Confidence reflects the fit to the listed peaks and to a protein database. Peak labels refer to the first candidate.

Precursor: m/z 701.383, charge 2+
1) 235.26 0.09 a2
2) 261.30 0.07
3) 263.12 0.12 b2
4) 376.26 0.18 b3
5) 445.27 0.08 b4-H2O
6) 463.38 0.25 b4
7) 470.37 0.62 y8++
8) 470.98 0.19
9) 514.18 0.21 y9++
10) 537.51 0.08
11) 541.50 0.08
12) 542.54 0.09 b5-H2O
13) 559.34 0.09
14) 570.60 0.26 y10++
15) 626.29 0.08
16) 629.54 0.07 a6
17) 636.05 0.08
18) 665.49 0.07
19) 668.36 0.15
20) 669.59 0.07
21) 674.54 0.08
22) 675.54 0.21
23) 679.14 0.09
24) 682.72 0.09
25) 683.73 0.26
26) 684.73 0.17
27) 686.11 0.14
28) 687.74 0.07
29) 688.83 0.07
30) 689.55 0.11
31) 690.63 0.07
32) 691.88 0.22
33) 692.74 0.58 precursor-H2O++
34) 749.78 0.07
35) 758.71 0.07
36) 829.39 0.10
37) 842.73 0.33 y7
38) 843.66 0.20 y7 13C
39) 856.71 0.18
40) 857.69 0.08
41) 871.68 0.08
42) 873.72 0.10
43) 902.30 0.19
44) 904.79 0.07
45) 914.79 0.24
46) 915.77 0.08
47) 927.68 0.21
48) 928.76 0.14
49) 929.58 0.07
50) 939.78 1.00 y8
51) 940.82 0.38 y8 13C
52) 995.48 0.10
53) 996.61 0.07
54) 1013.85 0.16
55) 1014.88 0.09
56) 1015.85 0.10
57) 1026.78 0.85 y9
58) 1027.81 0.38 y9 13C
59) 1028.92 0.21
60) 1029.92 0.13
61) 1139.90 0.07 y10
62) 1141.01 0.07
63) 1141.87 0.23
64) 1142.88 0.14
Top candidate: DFISPPNMIVIR [95%]
Modified residues: none
Molecular formula: C64H104N16O17S
Matched intensity: 51%
Bond coverage: 4 of 11
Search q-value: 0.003

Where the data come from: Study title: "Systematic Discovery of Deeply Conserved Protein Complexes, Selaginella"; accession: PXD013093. Species of origin: Selaginella moellendorffii. Conditions of this sample: run type: fraction series; material: green tissue; extract: native protein extract, size exclusion chromatography; fraction: SEC fraction 04. Protease used: trypsin. For these measurements the instrument was Orbitrap Fusion Lumos. Low-resolution MS/MS; allow 0.5 m/z on fragment masses.